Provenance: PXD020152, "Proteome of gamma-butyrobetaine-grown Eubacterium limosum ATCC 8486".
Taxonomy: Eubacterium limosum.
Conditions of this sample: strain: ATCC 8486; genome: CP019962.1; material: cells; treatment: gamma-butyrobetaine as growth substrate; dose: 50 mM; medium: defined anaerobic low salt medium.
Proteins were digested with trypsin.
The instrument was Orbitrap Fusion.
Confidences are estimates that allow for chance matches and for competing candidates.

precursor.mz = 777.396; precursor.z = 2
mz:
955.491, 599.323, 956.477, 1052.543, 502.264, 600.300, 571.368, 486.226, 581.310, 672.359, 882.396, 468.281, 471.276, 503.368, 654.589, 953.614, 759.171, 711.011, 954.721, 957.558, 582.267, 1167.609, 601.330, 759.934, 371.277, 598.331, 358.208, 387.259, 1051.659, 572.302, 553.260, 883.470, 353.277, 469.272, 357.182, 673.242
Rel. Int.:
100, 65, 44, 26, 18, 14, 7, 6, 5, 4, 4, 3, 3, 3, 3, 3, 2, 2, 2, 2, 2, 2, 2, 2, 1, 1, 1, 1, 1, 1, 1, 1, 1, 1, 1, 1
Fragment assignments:
internal IQD	357.182
b4	486.226
y5	502.264
b5-H2O	581.310
b5-NH3	582.267
b5	599.323
y6	601.330
y7	672.359
y9	955.491
b9	1052.543
b10	1167.609
Rank 1: EIQDIPWAVDPASI (confidence 0.90)
Calculated monoisotopic mass: 1552.7773 Da; Explained intensity: 68%; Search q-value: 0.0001; From protein: Propanediol dehydratase (pduC, A0AAC9QSZ4); Protein positions: 539-552; Neutral mass: 1552.777 Da